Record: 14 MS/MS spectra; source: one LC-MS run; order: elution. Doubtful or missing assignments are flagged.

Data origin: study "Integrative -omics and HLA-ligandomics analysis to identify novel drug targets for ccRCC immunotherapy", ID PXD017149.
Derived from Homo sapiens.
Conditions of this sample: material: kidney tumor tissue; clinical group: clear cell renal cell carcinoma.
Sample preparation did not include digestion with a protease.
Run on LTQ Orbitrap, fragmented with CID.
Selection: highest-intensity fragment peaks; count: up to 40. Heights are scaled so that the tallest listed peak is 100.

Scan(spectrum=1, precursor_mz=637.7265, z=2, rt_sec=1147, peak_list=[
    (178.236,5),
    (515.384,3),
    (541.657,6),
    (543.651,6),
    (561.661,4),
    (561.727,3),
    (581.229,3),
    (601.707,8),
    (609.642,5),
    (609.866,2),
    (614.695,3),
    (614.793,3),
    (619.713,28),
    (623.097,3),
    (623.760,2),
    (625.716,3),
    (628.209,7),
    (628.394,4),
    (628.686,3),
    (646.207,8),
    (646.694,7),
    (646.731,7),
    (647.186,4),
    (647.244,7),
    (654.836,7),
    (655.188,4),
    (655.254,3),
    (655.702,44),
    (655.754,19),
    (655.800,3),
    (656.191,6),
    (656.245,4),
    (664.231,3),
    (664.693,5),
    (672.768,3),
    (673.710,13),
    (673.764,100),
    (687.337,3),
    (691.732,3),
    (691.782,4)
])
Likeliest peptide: not identified

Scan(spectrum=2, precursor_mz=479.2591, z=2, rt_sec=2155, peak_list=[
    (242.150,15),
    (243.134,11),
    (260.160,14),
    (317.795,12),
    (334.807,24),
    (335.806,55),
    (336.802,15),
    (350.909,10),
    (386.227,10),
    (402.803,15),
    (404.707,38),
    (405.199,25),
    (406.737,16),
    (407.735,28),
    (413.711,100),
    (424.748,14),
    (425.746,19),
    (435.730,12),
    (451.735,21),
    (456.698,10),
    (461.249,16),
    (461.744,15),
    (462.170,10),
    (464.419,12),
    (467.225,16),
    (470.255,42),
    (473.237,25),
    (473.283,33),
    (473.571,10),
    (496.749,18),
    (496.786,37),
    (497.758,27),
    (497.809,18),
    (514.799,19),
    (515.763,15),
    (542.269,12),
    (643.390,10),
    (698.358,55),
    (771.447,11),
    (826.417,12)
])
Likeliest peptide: GEQGLIGQR (0.50); alternatively GAEGRVQGAL (0.10); alternatively WQGIGVGQL (0.05); alternatively something unlisted (0.35)
Different peptides fit this precursor.
Explained peaks (top candidate): 386.227 (y7^2), 467.225 (b5-18), 470.255 (precursor-18^2), 473.283 (y4), 643.390 (y6), 771.447 (y7)

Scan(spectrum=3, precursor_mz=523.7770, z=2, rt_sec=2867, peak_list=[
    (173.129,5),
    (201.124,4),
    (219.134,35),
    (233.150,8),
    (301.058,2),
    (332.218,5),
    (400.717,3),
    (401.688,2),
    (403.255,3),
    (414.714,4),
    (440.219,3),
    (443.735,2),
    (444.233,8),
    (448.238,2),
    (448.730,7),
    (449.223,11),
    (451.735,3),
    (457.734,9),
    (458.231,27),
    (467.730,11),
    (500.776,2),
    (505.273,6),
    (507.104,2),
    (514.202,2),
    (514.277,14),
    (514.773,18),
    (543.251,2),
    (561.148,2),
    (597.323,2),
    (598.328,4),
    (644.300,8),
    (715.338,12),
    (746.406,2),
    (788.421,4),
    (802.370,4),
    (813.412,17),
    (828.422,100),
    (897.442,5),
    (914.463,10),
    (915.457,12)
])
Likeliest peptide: GEERATAISL (0.99)
Residues the ladder does not order: G1-A5
Explained peaks: 201.124 (y2-18), 219.134 (y2), 332.218 (y3), 403.255 (y4), 414.714 (b8^2), 449.223 (b9-18^2), 458.231 (b9^2), 514.773 (precursor-18^2), 543.251 (b5), 644.300 (b6), 715.338 (b7), 828.422 (b8), 897.442 (b9-18), 915.457 (b9)

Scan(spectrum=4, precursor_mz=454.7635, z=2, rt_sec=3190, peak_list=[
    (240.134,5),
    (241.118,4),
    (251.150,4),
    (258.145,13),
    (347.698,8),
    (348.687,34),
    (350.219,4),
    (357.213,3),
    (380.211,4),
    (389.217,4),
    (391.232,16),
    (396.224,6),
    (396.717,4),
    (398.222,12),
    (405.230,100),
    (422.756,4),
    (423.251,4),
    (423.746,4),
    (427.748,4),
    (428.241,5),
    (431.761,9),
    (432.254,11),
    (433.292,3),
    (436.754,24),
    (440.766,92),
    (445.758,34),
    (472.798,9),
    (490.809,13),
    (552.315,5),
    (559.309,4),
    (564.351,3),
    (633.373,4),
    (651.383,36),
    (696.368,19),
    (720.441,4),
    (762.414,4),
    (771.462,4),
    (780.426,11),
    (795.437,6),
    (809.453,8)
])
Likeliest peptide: VIHLDQAL (0.45); alternatively HLTSLALPG (0.15); alternatively something unlisted (0.40)
Different peptides fit this precursor.
Explained peaks (top candidate): 251.150 (IH internal), 348.687 (y6^2), 350.219 (b3), 380.211 (b7-18^2), 389.217 (b7^2), 396.224 (y7-18^2), 396.717 (y7-17^2), 405.230 (y7^2), 445.758 (precursor-18^2), 559.309 (y5), 696.368 (y6), 809.453 (y7)

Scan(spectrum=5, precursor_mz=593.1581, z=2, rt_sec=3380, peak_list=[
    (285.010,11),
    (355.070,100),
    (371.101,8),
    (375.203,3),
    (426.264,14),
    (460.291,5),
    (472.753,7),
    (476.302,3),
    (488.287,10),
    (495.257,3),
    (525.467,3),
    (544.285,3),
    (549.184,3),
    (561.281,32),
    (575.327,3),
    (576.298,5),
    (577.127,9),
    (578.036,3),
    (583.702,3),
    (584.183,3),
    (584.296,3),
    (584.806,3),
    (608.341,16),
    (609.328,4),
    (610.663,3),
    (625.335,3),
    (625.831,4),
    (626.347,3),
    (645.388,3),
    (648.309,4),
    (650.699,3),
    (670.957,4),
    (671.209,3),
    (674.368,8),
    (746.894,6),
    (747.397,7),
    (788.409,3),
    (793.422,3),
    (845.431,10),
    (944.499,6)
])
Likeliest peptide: no peptide assigned

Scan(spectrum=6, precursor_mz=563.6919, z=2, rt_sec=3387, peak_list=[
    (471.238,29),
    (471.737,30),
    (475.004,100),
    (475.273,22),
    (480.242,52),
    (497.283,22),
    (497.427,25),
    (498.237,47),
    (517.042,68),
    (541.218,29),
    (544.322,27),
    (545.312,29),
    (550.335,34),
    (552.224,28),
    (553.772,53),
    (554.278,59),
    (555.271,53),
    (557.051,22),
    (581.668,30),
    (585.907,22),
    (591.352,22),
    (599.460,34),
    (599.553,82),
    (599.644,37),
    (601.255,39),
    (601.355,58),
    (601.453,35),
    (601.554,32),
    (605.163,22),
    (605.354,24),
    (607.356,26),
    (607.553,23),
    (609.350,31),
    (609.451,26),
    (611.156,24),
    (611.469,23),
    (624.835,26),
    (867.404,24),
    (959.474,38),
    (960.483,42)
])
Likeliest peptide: not identified

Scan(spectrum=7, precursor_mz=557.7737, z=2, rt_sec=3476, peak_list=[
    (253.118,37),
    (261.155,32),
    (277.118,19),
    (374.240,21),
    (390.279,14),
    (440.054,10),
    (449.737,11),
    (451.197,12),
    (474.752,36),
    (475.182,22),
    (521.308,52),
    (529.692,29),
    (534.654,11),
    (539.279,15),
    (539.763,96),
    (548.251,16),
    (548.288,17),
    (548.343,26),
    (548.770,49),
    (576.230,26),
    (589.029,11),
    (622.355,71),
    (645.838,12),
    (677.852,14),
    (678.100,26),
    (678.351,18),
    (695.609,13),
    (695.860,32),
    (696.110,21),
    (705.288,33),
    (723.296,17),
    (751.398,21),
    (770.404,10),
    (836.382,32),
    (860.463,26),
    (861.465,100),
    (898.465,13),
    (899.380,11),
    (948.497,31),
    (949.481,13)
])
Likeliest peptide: ESFETFINK (0.99)
Residues the ladder does not order: E1-S2, N8-K9
Explained peaks: 261.155 (y2), 374.240 (y3), 449.737 (y7^2), 475.182 (b4-18), 521.308 (y4), 548.770 (precursor-18^2), 576.230 (b5-18), 622.355 (y5), 723.296 (b6-18), 751.398 (y6), 836.382 (b7-18), 898.465 (y7)

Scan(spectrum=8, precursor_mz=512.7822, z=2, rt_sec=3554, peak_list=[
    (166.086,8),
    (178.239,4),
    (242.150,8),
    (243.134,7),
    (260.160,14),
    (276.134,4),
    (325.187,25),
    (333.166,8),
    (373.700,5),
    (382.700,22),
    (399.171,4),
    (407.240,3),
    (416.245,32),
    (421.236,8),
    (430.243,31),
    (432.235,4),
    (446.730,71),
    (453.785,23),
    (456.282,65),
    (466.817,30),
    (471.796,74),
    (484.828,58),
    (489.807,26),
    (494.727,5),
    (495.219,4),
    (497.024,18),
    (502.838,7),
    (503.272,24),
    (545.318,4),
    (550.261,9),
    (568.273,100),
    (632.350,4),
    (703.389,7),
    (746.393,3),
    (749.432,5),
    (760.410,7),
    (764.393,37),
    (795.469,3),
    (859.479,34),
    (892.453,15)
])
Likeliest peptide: FQRISAGVF (0.90)
Residues the ladder does not order: F1-Q2
Explained peaks: 166.086 (y1), 276.134 (b2), 421.236 (b8-18^2), 430.243 (b8^2), 432.235 (b3), 545.318 (b4), 632.350 (b5), 703.389 (b6), 749.432 (y7), 760.410 (b7), 859.479 (b8)

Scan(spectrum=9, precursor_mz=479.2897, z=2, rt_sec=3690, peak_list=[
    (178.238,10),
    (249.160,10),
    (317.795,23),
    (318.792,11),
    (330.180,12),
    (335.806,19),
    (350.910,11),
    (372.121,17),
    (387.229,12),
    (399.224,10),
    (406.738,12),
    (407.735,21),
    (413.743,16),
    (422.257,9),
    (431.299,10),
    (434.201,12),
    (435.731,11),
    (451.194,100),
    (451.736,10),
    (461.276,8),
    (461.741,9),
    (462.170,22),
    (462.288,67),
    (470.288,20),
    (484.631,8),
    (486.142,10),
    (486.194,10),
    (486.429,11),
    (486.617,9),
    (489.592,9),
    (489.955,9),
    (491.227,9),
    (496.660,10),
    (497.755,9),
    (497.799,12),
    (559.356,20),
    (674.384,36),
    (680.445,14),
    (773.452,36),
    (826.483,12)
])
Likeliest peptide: LAVDRLSLA (0.75); alternatively something unlisted (0.25)
Explained peaks: 387.229 (y7^2), 399.224 (b4), 413.743 (y8-18^2), 470.288 (precursor-18^2), 559.356 (y5), 674.384 (y6), 773.452 (y7), 826.483 (y8-18)

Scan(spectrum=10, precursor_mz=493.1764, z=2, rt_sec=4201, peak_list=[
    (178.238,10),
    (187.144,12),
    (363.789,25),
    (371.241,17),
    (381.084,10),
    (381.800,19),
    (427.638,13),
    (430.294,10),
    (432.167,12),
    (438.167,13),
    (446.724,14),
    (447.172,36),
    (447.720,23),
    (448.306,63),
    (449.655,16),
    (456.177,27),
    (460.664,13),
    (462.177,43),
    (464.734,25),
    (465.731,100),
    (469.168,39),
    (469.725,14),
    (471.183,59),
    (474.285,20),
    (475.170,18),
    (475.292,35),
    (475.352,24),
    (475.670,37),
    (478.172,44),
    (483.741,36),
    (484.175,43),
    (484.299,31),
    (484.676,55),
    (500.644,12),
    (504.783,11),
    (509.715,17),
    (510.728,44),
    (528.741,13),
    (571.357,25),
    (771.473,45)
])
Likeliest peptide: unassigned

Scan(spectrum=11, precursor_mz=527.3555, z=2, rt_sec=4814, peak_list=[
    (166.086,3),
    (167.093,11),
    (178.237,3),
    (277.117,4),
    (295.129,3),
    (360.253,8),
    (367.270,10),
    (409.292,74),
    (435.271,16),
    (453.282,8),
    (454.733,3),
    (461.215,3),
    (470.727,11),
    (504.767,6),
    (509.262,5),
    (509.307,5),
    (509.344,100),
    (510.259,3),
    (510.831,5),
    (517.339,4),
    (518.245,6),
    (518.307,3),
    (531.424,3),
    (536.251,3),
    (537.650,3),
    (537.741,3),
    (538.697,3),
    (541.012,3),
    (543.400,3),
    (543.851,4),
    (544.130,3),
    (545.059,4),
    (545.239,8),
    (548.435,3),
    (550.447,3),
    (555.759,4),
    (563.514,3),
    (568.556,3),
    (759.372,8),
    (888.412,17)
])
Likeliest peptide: unassigned

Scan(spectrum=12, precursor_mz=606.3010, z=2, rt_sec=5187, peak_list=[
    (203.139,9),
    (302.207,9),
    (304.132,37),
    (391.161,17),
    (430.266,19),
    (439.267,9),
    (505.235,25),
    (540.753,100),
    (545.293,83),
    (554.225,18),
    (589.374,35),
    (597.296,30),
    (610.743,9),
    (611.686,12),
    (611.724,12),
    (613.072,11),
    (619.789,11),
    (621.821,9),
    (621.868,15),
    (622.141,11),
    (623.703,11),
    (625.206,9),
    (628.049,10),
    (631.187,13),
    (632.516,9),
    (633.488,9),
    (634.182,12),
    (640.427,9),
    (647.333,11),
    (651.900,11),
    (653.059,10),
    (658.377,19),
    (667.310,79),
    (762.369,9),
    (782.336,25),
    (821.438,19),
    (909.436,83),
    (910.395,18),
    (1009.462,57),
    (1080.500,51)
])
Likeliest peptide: NEFYLDQVAL (0.99)
Residues the ladder does not order: N1-F3
Explained peaks: 203.139 (y2), 302.207 (y3), 391.161 (b3), 430.266 (y4), 545.293 (y5), 554.225 (b4), 597.296 (precursor-18^2), 658.377 (y6), 667.310 (b5), 782.336 (b6), 821.438 (y7), 910.395 (b7), 1009.462 (b8), 1080.500 (b9)

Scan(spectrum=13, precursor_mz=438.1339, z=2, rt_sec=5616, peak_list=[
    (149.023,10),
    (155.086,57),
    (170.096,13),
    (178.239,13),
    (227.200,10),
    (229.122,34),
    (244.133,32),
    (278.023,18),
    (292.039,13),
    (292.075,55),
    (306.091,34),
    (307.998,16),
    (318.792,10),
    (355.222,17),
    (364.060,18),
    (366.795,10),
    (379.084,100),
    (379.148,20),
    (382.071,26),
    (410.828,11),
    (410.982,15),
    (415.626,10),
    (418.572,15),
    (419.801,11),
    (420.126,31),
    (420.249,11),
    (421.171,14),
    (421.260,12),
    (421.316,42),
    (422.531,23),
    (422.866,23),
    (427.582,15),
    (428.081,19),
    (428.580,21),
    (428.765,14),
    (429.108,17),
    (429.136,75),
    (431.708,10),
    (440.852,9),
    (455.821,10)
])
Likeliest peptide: no confident match

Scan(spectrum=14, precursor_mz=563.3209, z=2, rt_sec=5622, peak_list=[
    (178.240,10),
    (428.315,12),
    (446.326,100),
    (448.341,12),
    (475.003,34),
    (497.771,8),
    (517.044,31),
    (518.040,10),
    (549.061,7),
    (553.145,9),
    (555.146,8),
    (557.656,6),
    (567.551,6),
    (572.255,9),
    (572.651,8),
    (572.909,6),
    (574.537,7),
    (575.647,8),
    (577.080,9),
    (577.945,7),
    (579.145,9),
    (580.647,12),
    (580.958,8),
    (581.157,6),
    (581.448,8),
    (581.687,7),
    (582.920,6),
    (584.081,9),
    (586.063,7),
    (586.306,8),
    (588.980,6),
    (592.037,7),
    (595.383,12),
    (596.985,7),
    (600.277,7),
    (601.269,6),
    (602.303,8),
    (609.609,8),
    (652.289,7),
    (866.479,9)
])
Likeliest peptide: unassigned